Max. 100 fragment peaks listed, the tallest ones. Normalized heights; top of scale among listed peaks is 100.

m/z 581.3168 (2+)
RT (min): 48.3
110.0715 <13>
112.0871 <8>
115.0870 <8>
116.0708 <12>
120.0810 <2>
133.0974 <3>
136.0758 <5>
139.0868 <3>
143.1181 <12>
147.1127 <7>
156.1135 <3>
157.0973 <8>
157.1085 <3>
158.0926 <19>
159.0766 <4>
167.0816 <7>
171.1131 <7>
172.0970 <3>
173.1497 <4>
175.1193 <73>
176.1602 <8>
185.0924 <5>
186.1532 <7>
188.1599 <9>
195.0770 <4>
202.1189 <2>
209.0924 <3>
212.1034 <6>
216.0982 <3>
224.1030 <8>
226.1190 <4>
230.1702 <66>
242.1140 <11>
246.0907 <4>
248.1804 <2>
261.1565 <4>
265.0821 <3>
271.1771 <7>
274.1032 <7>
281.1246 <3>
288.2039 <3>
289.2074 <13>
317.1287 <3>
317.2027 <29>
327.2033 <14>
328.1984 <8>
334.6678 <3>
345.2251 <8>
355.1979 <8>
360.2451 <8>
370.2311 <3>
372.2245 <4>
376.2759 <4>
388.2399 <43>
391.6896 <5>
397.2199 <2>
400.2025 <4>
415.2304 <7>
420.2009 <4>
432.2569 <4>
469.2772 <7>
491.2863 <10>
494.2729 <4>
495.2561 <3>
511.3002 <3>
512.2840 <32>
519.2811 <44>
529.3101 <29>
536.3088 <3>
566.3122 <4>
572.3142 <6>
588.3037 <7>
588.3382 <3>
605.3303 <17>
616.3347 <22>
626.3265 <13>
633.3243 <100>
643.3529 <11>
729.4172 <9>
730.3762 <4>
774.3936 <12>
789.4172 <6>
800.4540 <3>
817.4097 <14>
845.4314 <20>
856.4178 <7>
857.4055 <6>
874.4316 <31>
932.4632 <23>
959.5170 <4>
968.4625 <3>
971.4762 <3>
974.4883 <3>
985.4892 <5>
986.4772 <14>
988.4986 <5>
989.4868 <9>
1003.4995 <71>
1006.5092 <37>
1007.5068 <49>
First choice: [TMT6plex]-SAMNPSGIR
Estimated probability: 99%
Other candidates: none close
Modifications: a TMT 6/10/11-plex tag on the N-terminus
Chemical formula: C45[13C]4H85N14[15N]O15S
Precursor error: +1.3 ppm
Matched intensity: 62%
Precursor neutral mass: 1160.619 Da
Order not shown by the fragments: none
Fragment assignments: 112.0871 (imm(R-NH3)); 143.1181 (GI-CO internal); 157.0973 (PS-CO internal); 157.1085 (y1-H2O); 158.0926 (y1-NH3); 167.0816 (PS-H2O internal); 171.1131 (GI internal); 175.1193 (y1); 185.0924 (PS internal); 212.1034 (NP internal); 224.1030 (PSG-H2O internal); 230.1702 (whole tag); 242.1140 (PSG internal); 246.0907 (MN internal); 271.1771 (y2-NH3); 288.2039 (y2); 289.2074 (a1); 317.1287 (AMN internal); 317.2027 (b1); 328.1984 (y3-NH3); 345.2251 (y3); 355.1979 (PSGI internal); 360.2451 (a2); 370.2311 (b2-H2O); 388.2399 (b2); 415.2304 (y4-NH3); 432.2569 (y4); 491.2863 (a3); 511.3002 (y5-H2O); 512.2840 (y5-NH3); 519.2811 (b3); 529.3101 (y5); 572.3142 (parent-H2O²⁺); 605.3303 (a4); 626.3265 (y6-NH3); 633.3243 (b4); 643.3529 (y6); 730.3762 (b5); 774.3936 (y7); 789.4172 (a6); 817.4097 (b6); 845.4314 (y8); 856.4178 (b7-H2O); 857.4055 (b7-NH3); 874.4316 (b7)

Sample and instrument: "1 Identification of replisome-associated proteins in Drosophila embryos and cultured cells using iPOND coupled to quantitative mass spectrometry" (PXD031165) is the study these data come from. This one is from Drosophila melanogaster. Conditions of this sample: extract: iPOND streptavidin pull-down of EdU-labelled nascent chromatin; multiplexed conditions: EdU pulse and thymidine chase replicates. The digestion used trypsin. Which fragmentation method? HCD.